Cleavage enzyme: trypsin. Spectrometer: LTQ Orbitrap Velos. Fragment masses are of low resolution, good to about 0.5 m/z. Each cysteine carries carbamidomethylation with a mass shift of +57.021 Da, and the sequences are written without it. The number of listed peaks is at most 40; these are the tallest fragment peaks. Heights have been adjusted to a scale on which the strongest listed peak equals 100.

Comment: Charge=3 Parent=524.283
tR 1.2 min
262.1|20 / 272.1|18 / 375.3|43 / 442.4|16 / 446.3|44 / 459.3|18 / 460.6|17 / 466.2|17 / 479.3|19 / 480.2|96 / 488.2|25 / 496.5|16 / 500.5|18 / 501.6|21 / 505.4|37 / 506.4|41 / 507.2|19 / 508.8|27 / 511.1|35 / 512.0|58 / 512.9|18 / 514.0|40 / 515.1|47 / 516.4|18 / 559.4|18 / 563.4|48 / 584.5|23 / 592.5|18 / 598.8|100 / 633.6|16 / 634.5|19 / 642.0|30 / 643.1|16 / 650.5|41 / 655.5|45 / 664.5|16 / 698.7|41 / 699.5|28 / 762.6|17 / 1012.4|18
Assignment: LVDAQDAVAELALSR [tentative]; LVDAQDAVAELAISR [tentative]
Mass alone cannot separate the I and L versions.
Measured neutral mass: 1569.827 Da
Peaks accounted for, assuming the first: y2 (262.1), y3 (375.3), b9 2+ (442.4), y4 (446.3), y5 (559.4), b11 2+ (563.4), b12 2+ (598.8), b13 2+ (655.5), b14 2+ (698.7), b10 (1012.4)